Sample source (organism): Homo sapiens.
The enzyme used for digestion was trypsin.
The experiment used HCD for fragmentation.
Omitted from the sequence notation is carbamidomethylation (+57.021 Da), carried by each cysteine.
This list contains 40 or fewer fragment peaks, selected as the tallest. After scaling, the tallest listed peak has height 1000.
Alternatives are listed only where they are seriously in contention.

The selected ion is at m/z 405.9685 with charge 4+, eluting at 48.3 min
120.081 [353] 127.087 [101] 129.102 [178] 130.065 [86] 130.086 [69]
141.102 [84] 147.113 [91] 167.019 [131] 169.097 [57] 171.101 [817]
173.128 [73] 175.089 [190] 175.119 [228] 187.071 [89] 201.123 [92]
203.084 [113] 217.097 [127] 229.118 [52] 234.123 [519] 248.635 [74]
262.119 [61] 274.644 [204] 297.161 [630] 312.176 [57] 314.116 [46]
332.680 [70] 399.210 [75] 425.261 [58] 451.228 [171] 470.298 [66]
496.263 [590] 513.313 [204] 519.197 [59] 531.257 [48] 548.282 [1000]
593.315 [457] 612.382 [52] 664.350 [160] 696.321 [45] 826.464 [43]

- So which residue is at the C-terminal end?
  Residue: arginine (R).

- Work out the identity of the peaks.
    175.119 y1 +R
  312.176 y2 +H
  399.210 y3 +S
  496.263 y4 +P
  248.635 y4++
  593.315 y5 +P
  297.161 y5++
  664.350 y6 +A
  332.680 y6++
  470.298 b4
  826.464 b8

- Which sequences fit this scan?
  LKLDVGEAMAPPSHR (99%)

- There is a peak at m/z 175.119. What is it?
  At m/z 175.119 the ion is y1, which denotes the last residue (R), charge 1+.

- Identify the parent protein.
  Proline-, glutamic acid- and leucine-rich protein 1 (PELP1, Q8IZL8), residues 497 to 511.